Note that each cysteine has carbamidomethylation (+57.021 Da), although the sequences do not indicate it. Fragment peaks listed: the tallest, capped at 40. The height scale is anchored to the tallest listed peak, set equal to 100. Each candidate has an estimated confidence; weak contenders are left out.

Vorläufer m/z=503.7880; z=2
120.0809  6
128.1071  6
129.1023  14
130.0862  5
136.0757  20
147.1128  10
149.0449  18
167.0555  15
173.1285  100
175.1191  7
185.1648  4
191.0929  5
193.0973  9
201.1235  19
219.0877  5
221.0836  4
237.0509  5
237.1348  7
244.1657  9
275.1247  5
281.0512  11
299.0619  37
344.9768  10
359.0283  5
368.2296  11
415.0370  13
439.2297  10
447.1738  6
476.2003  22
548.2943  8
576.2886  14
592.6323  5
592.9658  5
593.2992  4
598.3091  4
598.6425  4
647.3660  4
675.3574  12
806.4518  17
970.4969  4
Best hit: unidentified
Measured neutral mass: 1005.561 Da

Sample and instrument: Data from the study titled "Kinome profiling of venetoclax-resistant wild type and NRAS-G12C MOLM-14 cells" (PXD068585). The sample derives from Homo sapiens. The sample: strain: MOLM-14; material: cells; genotype: NRAS G12C; extract: multiplexed kinase inhibitor bead enrichment. Cleaved with trypsin. These are HCD spectra acquired on Q Exactive HF.